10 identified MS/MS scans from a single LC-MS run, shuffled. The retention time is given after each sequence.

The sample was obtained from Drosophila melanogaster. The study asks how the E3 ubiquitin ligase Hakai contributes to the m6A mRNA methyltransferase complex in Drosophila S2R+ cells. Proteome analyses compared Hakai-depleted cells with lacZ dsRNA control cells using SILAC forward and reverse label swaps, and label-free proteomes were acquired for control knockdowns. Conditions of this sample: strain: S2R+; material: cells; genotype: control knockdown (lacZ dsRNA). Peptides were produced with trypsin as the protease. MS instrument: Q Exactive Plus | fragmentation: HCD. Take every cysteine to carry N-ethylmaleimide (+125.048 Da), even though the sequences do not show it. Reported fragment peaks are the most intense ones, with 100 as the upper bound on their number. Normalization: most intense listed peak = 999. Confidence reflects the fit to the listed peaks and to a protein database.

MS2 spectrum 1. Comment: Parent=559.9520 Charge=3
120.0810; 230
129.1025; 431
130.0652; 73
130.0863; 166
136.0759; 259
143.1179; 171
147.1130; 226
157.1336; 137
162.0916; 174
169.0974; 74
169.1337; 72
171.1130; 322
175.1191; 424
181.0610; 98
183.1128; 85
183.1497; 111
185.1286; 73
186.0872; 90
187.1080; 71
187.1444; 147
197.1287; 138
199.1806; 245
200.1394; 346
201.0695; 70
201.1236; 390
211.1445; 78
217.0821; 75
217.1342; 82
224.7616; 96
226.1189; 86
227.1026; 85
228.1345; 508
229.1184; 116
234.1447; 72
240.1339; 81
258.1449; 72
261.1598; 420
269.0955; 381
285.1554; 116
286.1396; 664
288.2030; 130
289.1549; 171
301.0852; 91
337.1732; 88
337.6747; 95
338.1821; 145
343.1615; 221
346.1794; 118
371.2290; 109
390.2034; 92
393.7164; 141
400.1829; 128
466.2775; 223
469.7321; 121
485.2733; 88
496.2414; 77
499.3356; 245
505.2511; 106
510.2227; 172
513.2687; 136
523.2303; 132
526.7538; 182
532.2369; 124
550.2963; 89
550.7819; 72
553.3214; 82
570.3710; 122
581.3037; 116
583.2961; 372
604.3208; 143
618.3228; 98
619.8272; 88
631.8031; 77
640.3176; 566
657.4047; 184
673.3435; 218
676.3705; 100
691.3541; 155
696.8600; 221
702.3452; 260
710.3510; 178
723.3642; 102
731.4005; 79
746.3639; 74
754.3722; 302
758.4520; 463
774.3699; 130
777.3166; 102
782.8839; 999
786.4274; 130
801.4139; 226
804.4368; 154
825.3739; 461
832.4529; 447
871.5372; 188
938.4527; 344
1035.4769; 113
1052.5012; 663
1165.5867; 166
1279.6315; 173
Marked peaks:
136.0759: Y immonium
143.1179: a_2
171.1130: b_2
175.1191: y_1
200.1394: int(IN-CO)
201.1236: int(DI-CO)
228.1345: int(IN)
229.1184: int(DI)
258.1449: a_3
286.1396: b_3
338.1821: y_2
343.1615: int(DIN)
400.1829: int(GDIN)
466.2775: y_3
469.7321: y_7++
485.2733: a_5
496.2414: b_5-NH3
513.2687: b_5
526.7538: y_8++
581.3037: y_4
583.2961: y_9++
631.8031: y_10-NH3++
640.3176: y_10++
696.8600: y_11++
710.3510: y_5
723.3642: b_7-NH3
754.3722: y_12++
774.3699: y_13-NH3++
782.8839: y_13++
825.3739: y_6
938.4527: y_7
1035.4769: y_8-NH3
1052.5012: y_8
1165.5867: y_9
1279.6315: y_10
First choice: LGDINLNLDEDKYR (99%)
Elution time: 129.6 minutes

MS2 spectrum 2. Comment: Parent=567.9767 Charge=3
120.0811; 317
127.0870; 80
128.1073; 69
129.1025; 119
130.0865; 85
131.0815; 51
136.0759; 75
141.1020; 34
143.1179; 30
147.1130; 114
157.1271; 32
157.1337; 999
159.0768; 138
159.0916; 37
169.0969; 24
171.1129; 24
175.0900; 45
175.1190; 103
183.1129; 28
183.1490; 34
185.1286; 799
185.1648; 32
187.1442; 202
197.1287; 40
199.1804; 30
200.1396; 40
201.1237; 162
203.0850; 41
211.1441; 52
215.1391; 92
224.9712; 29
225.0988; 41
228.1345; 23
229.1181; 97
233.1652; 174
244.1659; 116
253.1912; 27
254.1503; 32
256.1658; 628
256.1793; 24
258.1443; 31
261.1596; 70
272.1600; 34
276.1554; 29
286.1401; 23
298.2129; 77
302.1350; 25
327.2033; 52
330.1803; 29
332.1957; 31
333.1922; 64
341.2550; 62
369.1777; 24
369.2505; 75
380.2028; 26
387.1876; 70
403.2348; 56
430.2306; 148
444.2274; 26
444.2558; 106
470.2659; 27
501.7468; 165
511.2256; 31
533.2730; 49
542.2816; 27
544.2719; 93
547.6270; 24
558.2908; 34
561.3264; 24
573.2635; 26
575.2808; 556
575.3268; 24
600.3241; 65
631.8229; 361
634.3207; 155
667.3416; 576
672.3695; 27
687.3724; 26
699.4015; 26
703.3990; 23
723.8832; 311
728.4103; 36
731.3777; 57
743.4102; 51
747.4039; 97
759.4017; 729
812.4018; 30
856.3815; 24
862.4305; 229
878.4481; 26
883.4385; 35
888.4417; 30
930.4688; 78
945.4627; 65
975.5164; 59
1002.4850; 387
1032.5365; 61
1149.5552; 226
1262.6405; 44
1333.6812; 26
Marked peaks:
120.0811: F immonium
129.1025: y_1-H2O
130.0865: y_1-NH3
147.1130: y_1
157.1337: a_2
185.1286: b_2
233.1652: int(LF-CO)
256.1658: b_3
258.1443: y_2-H2O
261.1596: int(LF)
276.1554: y_2
298.2129: int(LAL)
330.1803: int(SKN)
332.1957: int(ALF)
341.2550: a_4
369.2505: b_4
380.2028: y_7++
430.2306: y_4
501.7468: y_10++
544.2719: y_5
575.2808: y_11++
631.8229: y_12++
667.3416: y_13++
672.3695: y_6
723.8832: y_14++
759.4017: y_7
888.4417: y_8
945.4627: y_9
1002.4850: y_10
1149.5552: y_11
1262.6405: y_12
1333.6812: y_13
First choice: ALALALFGGESKNPGEK (99%)
Probably co-isolated: TGLDLTAEWK [z=2] - b_2 159.0768, b_3 272.1600, y_2 333.1922, b_4 387.1876, y_4 533.2730, y_5 634.3207, y_6 747.4039, y_7 862.4305, y_8 975.5164, y_9 1032.5365
Elution time: 141.7 minutes

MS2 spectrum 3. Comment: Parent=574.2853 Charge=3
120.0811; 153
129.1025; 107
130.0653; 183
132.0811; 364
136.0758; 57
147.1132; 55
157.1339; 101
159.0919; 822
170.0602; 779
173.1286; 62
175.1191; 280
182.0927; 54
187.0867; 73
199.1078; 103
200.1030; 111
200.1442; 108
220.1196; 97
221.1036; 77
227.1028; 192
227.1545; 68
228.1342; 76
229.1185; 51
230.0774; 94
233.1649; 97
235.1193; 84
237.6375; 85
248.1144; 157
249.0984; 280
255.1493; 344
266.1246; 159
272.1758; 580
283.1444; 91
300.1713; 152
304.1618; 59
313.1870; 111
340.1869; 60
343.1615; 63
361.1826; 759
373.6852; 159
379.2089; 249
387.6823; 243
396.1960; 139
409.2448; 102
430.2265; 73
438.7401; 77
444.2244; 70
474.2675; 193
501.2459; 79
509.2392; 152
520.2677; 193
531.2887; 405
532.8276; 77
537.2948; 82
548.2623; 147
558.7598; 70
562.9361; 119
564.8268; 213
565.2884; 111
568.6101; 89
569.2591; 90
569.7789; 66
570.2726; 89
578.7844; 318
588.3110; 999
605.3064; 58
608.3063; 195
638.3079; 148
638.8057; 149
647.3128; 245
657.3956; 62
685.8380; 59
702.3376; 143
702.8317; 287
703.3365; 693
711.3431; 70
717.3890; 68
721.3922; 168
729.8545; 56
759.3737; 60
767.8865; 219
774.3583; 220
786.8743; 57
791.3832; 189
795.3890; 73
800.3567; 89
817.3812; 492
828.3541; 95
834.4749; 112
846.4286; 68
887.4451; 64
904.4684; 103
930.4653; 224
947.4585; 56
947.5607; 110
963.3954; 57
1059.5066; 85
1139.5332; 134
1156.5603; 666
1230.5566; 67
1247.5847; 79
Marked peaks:
159.0919: W immonium
175.1191: y_1
199.1078: int(PE-CO)
227.1028: int(PE)
228.1342: int(IN)
230.0774: int(ND)
235.1193: int(HP)
237.6375: y_4++
266.1246: int(QH)
272.1758: a_2
283.1444: b_4++
300.1713: b_2
304.1618: y_2
340.1869: int(PEI)
343.1615: int(IND)
361.1826: y_3
379.2089: int(LQH)
387.6823: b_6-NH3++
396.1960: b_6++
444.2244: b_7-NH3++
474.2675: y_4
501.2459: b_8-NH3++
531.2887: y_5
537.2948: a_4
548.2623: b_4-NH3
558.7598: b_9-NH3++
565.2884: b_4
568.6101: precursor-NH3+++
569.2591: int(PEIND)
569.7789: y_11-H2O++
570.2726: y_11-NH3++
578.7844: y_11++
588.3110: y_6
638.3079: y_12-H2O++
638.8057: y_12-NH3++
647.3128: y_12++
702.3376: y_13-H2O++
702.8317: y_13-NH3++
703.3365: y_7
711.3431: y_13++
759.3737: y_14-NH3++
767.8865: y_14++
774.3583: b_6-NH3
791.3832: b_6
800.3567: y_8-NH3
817.3812: y_8
887.4451: b_7-NH3
904.4684: b_7
930.4653: y_9
1059.5066: y_10
1139.5332: y_11-NH3
1156.5603: y_11
1230.5566: b_11-NH3
1247.5847: b_11
First choice: WLQHPEINDGGLGER (99%)
Elution time: 111.6 minutes

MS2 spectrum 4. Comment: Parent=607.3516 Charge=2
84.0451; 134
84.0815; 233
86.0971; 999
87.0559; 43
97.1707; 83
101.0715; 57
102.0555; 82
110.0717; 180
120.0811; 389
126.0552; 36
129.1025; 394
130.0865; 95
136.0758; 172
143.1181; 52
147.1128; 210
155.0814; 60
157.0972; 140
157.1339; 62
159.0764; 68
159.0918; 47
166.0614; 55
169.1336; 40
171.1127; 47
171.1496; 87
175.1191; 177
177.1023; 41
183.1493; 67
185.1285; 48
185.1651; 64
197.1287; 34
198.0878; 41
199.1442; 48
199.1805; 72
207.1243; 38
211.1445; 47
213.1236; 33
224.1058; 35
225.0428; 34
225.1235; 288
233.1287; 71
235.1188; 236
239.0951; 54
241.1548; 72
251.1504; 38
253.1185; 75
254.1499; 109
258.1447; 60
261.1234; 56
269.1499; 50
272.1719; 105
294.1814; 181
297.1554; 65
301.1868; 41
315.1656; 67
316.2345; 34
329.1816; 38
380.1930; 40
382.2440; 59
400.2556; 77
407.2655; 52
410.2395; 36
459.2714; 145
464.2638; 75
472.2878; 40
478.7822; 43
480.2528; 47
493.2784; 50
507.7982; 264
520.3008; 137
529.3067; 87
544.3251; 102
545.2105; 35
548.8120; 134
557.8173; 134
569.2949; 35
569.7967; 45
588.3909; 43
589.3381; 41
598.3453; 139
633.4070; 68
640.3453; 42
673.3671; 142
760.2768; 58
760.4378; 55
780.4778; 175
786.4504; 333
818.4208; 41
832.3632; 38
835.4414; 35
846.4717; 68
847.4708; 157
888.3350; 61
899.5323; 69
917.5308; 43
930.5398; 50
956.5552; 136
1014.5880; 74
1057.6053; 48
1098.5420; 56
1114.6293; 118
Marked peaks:
84.0451: E-H2O immonium
84.0815: K-NH3 immonium
86.0971: L/I immonium
102.0555: E immonium
110.0717: H immonium
120.0811: F immonium
129.1025: a_2
130.0865: y_1-NH3
143.1181: int(GI-CO)
147.1128: y_1
157.0972: b_2
159.0764: int(GT)
171.1127: int(GI)
251.1504: int(HL)
258.1447: b_3
294.1814: y_2
297.1554: b_4-H2O
315.1656: b_4
329.1816: int(GTGI)
380.1930: int(LEH)
407.2655: y_3
410.2395: b_5-H2O
478.7822: y_8++
493.2784: int(ILEH)
520.3008: y_9-H2O++
529.3067: y_9++
544.3251: y_4
548.8120: y_10-H2O++
557.8173: y_10++
598.3453: precursor-H2O++
673.3671: y_5
786.4504: y_6
899.5323: y_7
956.5552: y_8
1057.6053: y_9
1114.6293: y_10
First choice: VGTGILEHLFK (99%)
Elution time: 160.5 minutes

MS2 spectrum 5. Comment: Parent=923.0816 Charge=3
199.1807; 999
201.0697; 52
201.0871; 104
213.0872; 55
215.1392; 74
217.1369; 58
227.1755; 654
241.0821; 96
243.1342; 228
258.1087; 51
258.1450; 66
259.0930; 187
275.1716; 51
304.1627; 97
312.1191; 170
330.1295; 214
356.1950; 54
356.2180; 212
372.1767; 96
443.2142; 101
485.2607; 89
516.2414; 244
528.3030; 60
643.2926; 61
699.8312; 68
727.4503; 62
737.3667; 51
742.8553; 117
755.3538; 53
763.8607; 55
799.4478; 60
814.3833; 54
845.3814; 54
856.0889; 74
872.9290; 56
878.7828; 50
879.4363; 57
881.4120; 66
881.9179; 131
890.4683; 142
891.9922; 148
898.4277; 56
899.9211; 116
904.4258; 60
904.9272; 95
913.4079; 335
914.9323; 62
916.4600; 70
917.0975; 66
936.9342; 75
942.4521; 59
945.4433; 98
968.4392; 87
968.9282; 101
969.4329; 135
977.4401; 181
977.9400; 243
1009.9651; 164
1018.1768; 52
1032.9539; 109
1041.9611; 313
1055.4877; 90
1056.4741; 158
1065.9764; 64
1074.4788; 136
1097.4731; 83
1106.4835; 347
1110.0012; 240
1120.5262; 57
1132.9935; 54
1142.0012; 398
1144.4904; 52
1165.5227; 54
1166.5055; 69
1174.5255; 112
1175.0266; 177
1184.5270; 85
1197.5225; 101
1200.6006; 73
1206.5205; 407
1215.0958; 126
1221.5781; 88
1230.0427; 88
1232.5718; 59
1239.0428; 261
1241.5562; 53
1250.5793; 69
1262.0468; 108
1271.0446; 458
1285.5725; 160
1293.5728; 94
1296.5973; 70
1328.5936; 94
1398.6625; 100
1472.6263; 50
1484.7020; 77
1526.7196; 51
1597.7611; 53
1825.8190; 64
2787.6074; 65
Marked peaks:
199.1807: a_2
201.0871: int(EA)
215.1392: int(LT)
227.1755: b_2
241.0821: int(EE-H2O)
243.1342: int(LE)
258.1087: int(EQ)
258.1450: y_2-NH3
259.0930: int(EE)
275.1716: y_2
312.1191: int(EEA-H2O)
330.1295: int(EEA)
356.2180: b_3
372.1767: int(LEE)
443.2142: int(LEEA)
485.2607: b_4
643.2926: y_10++
699.8312: y_11++
755.3538: y_12-NH3++
763.8607: y_12++
814.3833: b_7
881.4120: y_14-CH4SO++
881.9179: y_14-CH4SO++ isotope
913.4079: y_14++
945.4433: y_15-CH4SO++
968.4392: y_15-H2O++
968.9282: y_15-NH3++
969.4329: y_15-NH3++ isotope
977.4401: y_15++
977.9400: y_15++ isotope
1009.9651: y_16-CH4SO++
1032.9539: y_16-H2O++
1041.9611: y_16++
1055.4877: y_8
1074.4788: y_17-CH4SO++
1097.4731: y_17-H2O++
1106.4835: y_17++
1110.0012: y_18-CH4SO++
1120.5262: y_9-CH4SO
1132.9935: y_18-H2O++
1142.0012: y_18++
1174.5255: y_19-CH4SO++
1175.0266: y_19-CH4SO++ isotope
1184.5270: y_9
1197.5225: y_19-H2O++
1206.5205: y_19++
1221.5781: y_10-CH4SO
1239.0428: y_20-CH4SO++
1262.0468: y_20-H2O++
1271.0446: y_20++
1285.5725: y_10
1398.6625: y_11
1526.7196: y_12
1597.7611: y_13
1825.8190: y_14
First choice: LLEEAEEQCAQLTEQM(+15.99)ETM(+15.99)KQK (90%)
Elution time: 143.6 minutes

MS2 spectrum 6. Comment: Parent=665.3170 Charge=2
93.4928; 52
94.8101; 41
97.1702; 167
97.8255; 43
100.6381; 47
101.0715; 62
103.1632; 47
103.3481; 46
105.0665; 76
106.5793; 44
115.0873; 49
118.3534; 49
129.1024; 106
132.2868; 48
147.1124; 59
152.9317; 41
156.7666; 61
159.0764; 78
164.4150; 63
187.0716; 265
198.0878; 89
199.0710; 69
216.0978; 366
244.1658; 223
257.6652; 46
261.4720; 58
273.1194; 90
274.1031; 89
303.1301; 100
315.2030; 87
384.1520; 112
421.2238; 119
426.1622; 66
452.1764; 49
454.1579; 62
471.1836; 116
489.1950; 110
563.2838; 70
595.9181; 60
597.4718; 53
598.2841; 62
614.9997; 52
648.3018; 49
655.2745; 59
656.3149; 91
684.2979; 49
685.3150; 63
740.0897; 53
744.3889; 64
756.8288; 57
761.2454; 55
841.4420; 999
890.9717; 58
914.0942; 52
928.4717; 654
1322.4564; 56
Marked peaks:
101.0715: Q immonium
129.1024: y_1-H2O
147.1124: y_1
159.0764: a_2
187.0716: b_2
198.0878: int(SQ-H2O)
216.0978: int(SQ)
244.1658: y_2
274.1031: b_3
303.1301: int(SQS)
315.2030: y_3
384.1520: b_4-H2O
421.2238: y_8++
471.1836: b_5-H2O
489.1950: b_5
563.2838: y_11-H2O++
598.2841: int(PATQEA)
656.3149: precursor-H2O++
744.3889: y_7
841.4420: y_8
928.4717: y_9
First choice: ADSQSPATQEAPK (99%)
Elution time: 28.2 minutes

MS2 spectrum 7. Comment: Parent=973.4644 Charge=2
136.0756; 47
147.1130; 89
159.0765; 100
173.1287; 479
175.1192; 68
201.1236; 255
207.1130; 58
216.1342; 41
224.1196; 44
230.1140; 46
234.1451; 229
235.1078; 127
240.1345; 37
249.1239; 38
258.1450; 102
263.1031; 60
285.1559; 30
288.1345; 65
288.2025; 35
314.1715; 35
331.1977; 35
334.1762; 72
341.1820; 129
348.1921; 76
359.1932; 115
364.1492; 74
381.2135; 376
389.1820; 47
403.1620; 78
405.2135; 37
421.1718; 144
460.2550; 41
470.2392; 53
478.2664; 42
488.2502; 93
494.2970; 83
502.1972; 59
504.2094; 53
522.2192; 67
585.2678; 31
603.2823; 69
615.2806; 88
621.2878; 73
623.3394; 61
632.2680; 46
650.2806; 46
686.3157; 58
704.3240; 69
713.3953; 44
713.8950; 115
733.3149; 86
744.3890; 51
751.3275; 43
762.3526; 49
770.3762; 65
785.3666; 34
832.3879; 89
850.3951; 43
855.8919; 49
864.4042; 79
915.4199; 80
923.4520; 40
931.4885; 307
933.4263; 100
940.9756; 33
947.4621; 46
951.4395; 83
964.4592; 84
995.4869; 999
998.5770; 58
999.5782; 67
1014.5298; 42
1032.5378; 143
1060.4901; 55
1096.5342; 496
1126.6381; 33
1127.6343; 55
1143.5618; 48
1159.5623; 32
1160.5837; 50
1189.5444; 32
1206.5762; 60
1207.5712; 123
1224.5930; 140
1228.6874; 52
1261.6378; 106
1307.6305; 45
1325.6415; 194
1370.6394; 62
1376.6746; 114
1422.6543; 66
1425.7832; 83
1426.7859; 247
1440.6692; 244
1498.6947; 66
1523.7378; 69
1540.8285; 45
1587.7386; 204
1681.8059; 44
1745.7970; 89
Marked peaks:
147.1130: y_1
159.0765: int(GT)
173.1287: a_2
201.1236: b_2
207.1130: int(FS-CO)
216.1342: y_2-H2O
230.1140: int(TQ)
234.1451: y_2
235.1078: int(FS)
240.1345: b_3-H2O
249.1239: int(TF)
258.1450: b_3
263.1031: int(FD)
331.1977: a_4
341.1820: b_4-H2O
348.1921: int(IFS)
359.1932: b_4
364.1492: int(TFD)
381.2135: y_3
405.2135: int(VGTF)
421.1718: int(GTFD)
488.2502: b_5-H2O
494.2970: y_4
502.1972: int(PQM(+15.99)E)
603.2823: b_6-H2O
615.2806: int(PQM(+15.99)EI)
621.2878: b_6
623.3394: y_5
704.3240: b_7-H2O
762.3526: int(PQM(+15.99)EIF)
770.3762: y_6
785.3666: y_13-H2O++
832.3879: b_8-H2O
850.3951: b_8
864.4042: y_15-H2O++
923.4520: a_9
931.4885: y_8-CH4SO
933.4263: b_9-H2O
951.4395: b_9
964.4592: precursor-H2O++
995.4869: y_8
1032.5378: y_9-CH4SO
1096.5342: y_9
1206.5762: y_10-H2O
1207.5712: y_10-NH3
1224.5930: y_10
1261.6378: y_11-CH4SO
1307.6305: y_11-H2O
1325.6415: y_11
1376.6746: y_12-CH4SO
1422.6543: y_12-H2O
1440.6692: y_12
1523.7378: y_13-CH4SO
1587.7386: y_13
1681.8059: y_15-CH4SO
1745.7970: y_15
First choice: TVGTFDTQTPQM(+15.99)EIFSK (99%)
Elution time: 136.3 minutes

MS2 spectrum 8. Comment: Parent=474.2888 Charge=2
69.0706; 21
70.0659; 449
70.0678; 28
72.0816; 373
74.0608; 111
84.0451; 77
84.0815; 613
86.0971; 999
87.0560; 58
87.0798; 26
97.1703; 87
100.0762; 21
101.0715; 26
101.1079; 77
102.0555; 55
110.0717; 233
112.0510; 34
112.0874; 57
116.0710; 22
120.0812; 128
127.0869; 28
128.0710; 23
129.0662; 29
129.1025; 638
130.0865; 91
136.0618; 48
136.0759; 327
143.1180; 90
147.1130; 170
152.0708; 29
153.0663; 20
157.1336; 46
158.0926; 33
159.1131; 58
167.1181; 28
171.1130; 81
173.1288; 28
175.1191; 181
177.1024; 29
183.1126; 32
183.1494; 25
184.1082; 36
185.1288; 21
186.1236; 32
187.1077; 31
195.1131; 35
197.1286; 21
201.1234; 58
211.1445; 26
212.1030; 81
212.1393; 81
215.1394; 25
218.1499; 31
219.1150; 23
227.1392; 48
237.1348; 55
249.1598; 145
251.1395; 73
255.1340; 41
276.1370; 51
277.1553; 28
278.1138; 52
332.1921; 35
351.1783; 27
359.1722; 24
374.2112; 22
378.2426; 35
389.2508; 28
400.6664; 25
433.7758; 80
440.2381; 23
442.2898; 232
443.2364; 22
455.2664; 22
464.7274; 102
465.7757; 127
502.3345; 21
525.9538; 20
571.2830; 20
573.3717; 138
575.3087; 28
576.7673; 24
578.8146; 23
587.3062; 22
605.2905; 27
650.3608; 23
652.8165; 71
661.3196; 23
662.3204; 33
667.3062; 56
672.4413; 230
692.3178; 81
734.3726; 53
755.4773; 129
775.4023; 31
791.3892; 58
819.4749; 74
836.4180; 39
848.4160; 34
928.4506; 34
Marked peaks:
72.0816: V immonium
74.0608: T immonium
84.0815: K-NH3 immonium
86.0971: L/I immonium
101.1079: a_1
112.0874: R-NH3 immonium
158.0926: y_1-NH3
175.1191: y_1
212.1393: b_2-CH4SO
276.1370: b_2
389.2508: y_3
442.2898: precursor-CH4SO++
465.7757: precursor-NH3++
502.3345: y_4
573.3717: y_5
672.4413: y_6
755.4773: y_7-CH4SO
819.4749: y_7
First choice: KM(+15.99)VAITLR (99%)
Elution time: 62.4 minutes

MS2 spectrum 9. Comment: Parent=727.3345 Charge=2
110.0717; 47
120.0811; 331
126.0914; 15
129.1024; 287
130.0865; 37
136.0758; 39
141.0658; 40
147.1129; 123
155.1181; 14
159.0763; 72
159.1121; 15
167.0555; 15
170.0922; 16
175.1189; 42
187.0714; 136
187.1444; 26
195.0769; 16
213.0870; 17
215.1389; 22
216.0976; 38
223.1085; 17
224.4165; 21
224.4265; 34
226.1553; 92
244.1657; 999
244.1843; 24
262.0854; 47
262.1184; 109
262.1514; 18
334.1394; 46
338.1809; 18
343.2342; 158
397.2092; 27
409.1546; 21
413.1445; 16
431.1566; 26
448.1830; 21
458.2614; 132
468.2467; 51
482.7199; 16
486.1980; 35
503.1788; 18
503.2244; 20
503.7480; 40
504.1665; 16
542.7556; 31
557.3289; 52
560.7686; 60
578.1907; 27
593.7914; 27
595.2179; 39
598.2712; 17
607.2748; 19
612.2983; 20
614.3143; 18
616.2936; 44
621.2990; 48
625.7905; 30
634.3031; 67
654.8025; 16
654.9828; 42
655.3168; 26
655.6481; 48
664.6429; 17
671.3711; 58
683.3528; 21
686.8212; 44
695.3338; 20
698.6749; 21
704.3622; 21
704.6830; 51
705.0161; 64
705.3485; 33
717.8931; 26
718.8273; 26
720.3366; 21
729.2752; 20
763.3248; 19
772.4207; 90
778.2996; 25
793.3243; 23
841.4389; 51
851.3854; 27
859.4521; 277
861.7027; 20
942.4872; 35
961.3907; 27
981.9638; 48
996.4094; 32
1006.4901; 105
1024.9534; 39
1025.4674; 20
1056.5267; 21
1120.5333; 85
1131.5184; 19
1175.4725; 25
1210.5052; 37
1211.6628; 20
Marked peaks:
120.0811: F immonium
129.1024: y_1-H2O
130.0865: y_1-NH3
147.1129: y_1
159.0763: a_2
187.0714: b_2
216.0976: int(TN)
226.1553: y_2-H2O
244.1657: y_2
262.0854: int(NM(+15.99))
262.1184: int(FN)
334.1394: b_3
343.2342: y_3
409.1546: int(FNM(+15.99))
431.1566: b_4-NH3
448.1830: b_4
458.2614: y_4
503.7480: y_9++
557.3289: y_5
560.7686: y_10++
578.1907: b_5-NH3
595.2179: b_5
625.7905: y_11-NH3++
634.3031: y_11++
671.3711: y_6
695.3338: precursor-CH4SO++
718.8273: precursor-NH3++
772.4207: y_7
841.4389: y_8-H2O
859.4521: y_8
942.4872: y_9-CH4SO
996.4094: b_9
1006.4901: y_9
1056.5267: y_10-CH4SO
1120.5333: y_10
1210.5052: b_11
First choice: GEFNM(+15.99)STNVDVPK (99%)
Elution time: 88.3 minutes

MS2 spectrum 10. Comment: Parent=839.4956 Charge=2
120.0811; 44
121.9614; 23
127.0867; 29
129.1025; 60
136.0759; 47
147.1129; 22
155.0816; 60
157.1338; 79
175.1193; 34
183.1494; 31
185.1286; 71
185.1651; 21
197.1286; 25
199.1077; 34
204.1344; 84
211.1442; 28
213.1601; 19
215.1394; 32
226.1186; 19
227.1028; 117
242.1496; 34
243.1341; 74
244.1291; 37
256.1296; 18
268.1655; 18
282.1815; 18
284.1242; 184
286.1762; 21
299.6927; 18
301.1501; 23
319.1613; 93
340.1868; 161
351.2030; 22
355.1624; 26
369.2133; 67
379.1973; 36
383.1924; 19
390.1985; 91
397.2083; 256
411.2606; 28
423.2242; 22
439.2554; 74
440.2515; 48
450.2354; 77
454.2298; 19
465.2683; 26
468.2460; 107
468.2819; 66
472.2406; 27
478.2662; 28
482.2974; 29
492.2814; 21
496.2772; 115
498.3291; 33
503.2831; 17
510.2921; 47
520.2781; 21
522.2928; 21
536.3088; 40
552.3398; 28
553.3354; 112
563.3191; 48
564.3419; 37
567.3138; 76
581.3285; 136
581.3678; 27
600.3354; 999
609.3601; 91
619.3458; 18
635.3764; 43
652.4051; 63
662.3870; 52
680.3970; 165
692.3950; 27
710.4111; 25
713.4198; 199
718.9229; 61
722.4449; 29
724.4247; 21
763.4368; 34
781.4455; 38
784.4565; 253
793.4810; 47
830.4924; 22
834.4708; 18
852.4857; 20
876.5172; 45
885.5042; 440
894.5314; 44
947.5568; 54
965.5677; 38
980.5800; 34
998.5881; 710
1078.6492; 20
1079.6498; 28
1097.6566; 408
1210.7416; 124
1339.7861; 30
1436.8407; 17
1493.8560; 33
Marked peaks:
127.0867: int(GP-CO)
129.1025: y_1-H2O
147.1129: y_1
155.0816: int(GP)
157.1338: a_2
183.1494: int(IP-CO)
185.1286: b_2
185.1651: int(LV-CO)
197.1286: int(LT-H2O)
199.1077: int(PE-CO)
204.1344: y_2
211.1442: int(IP)
213.1601: int(LV)
215.1394: int(LT)
227.1028: int(PE)
242.1496: b_3
243.1341: int(EL)
268.1655: int(LGP)
282.1815: int(AIP)
284.1242: int(GPE)
286.1762: int(LTA)
301.1501: y_3-H2O
319.1613: y_3
340.1868: int(PEL)
390.1985: y_4
397.2083: int(LGPE)
439.2554: int(PELV)
440.2515: a_5
450.2354: b_5-H2O
454.2298: int(PLADG)
468.2460: b_5
503.2831: y_5
552.3398: int(PELVL)
553.3354: a_6
563.3191: b_6-H2O
581.3285: b_6
600.3354: y_6
652.4051: a_7
662.3870: b_7-H2O
680.3970: b_7
710.4111: y_14-NH3++
713.4198: y_7
718.9229: y_14++
784.4565: y_8
793.4810: b_8
830.4924: precursor-H2O++
876.5172: b_9-H2O
885.5042: y_9
894.5314: b_9
947.5568: b_10-H2O
965.5677: b_10
980.5800: y_10-H2O
998.5881: y_10
1078.6492: b_11
1079.6498: y_11-H2O
1097.6566: y_11
1210.7416: y_12
1339.7861: y_13
1436.8407: y_14
1493.8560: y_15
First choice: ALGPELVLTAIPLADGK (99%)
Elution time: 212.9 minutes